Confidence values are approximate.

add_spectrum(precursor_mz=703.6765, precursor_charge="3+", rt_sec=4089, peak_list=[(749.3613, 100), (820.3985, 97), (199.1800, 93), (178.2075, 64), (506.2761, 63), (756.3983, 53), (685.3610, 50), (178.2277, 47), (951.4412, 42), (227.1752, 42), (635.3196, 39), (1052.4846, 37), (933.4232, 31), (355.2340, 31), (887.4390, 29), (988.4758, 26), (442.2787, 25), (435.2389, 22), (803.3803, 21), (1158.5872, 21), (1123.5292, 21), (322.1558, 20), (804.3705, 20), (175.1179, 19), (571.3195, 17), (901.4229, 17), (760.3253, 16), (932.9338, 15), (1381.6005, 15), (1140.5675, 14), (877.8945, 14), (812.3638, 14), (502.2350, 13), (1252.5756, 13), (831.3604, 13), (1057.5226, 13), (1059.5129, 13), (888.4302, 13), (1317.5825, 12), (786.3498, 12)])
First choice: LLQMK(gg)EEATMANEALM(ox)R - 0.99
Monoisotopic mass: 2108.0064 Da
Share of listed intensity explained: 79%
Bond coverage: 15 of 16
Protein's organism: Homo sapiens
Stretches of unproven order: none
Peak annotations:
  175.1179 y1
  199.1800 a2
  227.1752 b2
  322.1558 y2
  355.2340 b3
  435.2389 y3
  442.2787 y4-CH4SO
  506.2761 y4
  571.3195 y5-CH4SO
  635.3196 y5
  685.3610 y6-CH4SO
  749.3613 y6
  756.3983 y7-CH4SO
  803.3803 y7-NH3
  812.3638 y13++
  820.3985 y7
  877.8945 y14++
  887.4390 y8-CH4SO
  932.9338 y15-H2O++
  933.4232 y8-H2O
  951.4412 y8
  1052.4846 y9
  1057.5226 b8
  1123.5292 y10
  1140.5675 b9-H2O
  1158.5872 b9
  1252.5756 y11
  1381.6005 y12

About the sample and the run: Species sampled: Homo sapiens. Experimental condition: strain: HEK293T; material: cells; genotype: mysterin ATPase mutant (K2426A/K2775A) overexpression; extract: K-ε-GG ubiquitin remnant peptide enrichment. Proteins were proteolysed with trypsin. Instrument used: Orbitrap Fusion Lumos. Fragmentation used: HCD.